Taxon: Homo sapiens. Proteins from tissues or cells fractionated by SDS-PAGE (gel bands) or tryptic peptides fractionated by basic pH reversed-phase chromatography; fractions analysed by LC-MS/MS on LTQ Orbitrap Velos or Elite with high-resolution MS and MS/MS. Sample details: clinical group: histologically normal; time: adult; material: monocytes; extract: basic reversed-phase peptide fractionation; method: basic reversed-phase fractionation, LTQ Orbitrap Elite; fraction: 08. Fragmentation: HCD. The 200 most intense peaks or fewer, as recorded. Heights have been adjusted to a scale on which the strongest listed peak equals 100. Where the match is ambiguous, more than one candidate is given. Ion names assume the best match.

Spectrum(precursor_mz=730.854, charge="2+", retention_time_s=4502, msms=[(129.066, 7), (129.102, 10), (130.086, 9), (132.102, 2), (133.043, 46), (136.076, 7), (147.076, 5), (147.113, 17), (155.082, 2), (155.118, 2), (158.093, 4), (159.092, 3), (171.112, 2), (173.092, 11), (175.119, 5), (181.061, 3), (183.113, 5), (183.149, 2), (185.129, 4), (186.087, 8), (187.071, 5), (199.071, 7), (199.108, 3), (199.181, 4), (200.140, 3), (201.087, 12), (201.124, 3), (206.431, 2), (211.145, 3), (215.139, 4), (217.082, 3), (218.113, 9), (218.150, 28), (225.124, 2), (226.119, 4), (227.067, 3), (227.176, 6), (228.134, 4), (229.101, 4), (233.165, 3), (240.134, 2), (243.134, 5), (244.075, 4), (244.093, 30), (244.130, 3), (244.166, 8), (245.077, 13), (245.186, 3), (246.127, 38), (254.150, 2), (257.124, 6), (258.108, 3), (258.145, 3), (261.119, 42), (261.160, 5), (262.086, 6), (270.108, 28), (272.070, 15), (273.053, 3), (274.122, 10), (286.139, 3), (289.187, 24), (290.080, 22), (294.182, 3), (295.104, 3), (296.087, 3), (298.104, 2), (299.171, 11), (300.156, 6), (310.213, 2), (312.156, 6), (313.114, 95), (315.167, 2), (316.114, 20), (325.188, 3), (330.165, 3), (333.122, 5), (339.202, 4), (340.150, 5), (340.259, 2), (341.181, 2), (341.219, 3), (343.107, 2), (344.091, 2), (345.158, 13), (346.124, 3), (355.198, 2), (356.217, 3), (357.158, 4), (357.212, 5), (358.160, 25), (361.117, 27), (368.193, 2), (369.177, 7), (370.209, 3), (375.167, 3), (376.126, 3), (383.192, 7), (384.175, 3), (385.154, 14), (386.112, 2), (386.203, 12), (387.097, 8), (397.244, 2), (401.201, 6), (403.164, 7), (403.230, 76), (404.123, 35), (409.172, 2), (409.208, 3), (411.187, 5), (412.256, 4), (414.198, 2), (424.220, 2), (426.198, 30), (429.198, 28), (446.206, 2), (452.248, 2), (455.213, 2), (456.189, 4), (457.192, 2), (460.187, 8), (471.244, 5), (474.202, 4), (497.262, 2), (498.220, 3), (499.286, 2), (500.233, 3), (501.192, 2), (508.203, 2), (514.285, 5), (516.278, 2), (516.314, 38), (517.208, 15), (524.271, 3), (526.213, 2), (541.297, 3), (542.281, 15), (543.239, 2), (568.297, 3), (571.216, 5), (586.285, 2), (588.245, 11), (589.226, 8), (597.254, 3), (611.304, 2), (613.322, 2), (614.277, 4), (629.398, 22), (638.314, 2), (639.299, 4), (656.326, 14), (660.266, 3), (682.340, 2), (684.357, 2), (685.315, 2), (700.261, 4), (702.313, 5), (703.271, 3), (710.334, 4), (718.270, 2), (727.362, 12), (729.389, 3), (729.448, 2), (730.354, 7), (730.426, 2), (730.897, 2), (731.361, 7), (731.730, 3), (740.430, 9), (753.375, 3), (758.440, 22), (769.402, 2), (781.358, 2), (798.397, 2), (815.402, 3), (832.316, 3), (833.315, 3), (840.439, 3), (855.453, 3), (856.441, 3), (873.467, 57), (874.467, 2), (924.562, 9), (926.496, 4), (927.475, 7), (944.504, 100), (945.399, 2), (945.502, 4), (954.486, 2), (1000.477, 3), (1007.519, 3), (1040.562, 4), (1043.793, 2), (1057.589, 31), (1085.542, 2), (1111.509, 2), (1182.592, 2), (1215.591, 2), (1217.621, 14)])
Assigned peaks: 944.504 is y9; 403.230 is y4; 873.467 is y8; 133.043 is Imm-C(cam); 246.127 is C(cam)L-CO internal; 516.314 is y5; 404.123 is b3; 1057.589 is y10; 244.093 is b2; 429.198 is LADE internal; 218.150 is y2; 358.160 is DEL internal; 289.187 is y3; 290.080 is EC(cam) internal; 758.440 is y7; 629.398 is y6; 316.114 is ADE internal; 147.113 is y1; 272.070 is EC(cam)-H2O internal; 517.208 is b4; 385.154 is EC(cam)L-H2O internal; 1217.621 is y11; 245.077 is DE internal; 345.158 is C(cam)LA internal; 386.203 is y4-NH3; 299.171 is INA internal; 588.245 is b5; 274.122 is C(cam)L internal; 129.102 is y1-H2O; 130.086 is y1-NH3; 740.430 is y7-H2O; 460.187 is C(cam)LAD internal; 186.087 is NA internal; 403.164 is EC(cam)L internal; 927.475 is y9-NH3; 257.124 is NAA internal; 262.086 is EC(cam)-CO internal; 227.176 is LI internal; 300.156 is LAD internal; 471.244 is DELI internal; 187.071 is AD internal; 243.134 is EL internal; 340.150 is DEL-H2O internal; 945.502 is y9 13C; 228.134 is IN internal; 412.256 is LINA internal; 199.181 is LI-CO internal; 215.139 is EL-CO internal; 185.129 is LA internal; 158.093 is NA-CO internal; 474.202 is EC(cam)LA internal; 926.496 is y9-H2O; 1040.562 is y10-NH3; 370.209 is INAA internal; 856.441 is y8-NH3; 341.219 is LIN internal; 201.124 is y2-NH3; 217.082 is DE-CO internal; 703.271 is b6; 200.140 is y2-H2O; 227.067 is DE-H2O internal; 356.217 is ELI internal; 832.316 is b7; 855.453 is y8-H2O; 376.126 is a3; 499.286 is y5-NH3; 225.124 is EL-H2O internal; 874.467 is y8 13C; 945.399 is b8; 386.112 is b3-H2O; 298.104 is ADE-H2O internal
Likeliest peptide: (carb)-AEC(cam)LADELINAAK [almost certain]
Modified residues: carbamylation on the N-terminus and carbamidomethylation on C3
Calculated monoisotopic mass: 1459.6977 Da
Intensity explained: 59%
Protein match: Small ribosomal subunit protein uS7 (RPS5, P46782)
Precursor neutral mass: 1459.693 Da
Order not shown by the fragments: A1-E2